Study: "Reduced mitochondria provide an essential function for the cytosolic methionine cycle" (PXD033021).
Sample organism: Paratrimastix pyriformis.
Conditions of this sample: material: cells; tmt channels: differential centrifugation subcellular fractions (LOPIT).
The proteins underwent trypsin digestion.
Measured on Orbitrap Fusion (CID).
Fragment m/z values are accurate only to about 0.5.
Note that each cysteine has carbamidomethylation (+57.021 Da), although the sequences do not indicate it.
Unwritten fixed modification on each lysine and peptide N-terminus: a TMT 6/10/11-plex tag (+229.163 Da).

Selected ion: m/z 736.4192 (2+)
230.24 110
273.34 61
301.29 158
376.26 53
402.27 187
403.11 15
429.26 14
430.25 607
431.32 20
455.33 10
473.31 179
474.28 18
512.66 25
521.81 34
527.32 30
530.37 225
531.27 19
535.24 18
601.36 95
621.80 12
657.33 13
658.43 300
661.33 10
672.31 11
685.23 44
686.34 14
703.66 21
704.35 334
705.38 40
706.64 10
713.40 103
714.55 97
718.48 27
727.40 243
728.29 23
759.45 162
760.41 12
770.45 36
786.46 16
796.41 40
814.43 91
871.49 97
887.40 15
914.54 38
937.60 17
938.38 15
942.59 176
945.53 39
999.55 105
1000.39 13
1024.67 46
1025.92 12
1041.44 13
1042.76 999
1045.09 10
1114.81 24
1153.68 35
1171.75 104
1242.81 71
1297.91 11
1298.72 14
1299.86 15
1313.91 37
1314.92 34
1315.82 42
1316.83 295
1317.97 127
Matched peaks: y_1 +K at 376.26 | y_2 +P at 473.31 | y_3 +G at 530.37 | y_4 +A at 601.36 | y_5 +G at 658.43 | y_6 +T at 759.45 | y_7 +W at 945.53 | y_8 +P at 1042.76 | y_8 2+ at 521.81 | y_9 +E at 1171.75 | b_1 +A at 301.29 | b_2 +E at 430.25 | b_3 +P at 527.32 | b_4 +W at 713.40 | b_5 +T at 814.43 | b_6 +G at 871.49 | b_7 +A at 942.59 | b_8 +G at 999.55 | y_8-H2O at 1024.67 | y_9-H2O at 1153.68 | b_5-H2O at 796.41 | a_1 at 273.34 | a_2 at 402.27 | a_7 at 914.54 | p-H2O 2+ at 727.40 | b_2 isotope at 431.32 | y_2 isotope at 474.28 | y_3 isotope at 531.27 | y_6 isotope at 760.41 | b_8 isotope at 1000.39
ID: AEPWTGAGPK [high, 99%]
PTMs: only the fixed ones
Chemical formula: C62[13C]8H108N14[15N]2O18
Error: +0.1 ppm
Intensity explained: 72%
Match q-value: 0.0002
Neutral mass: 1470.824 Da
Order taken from the database: none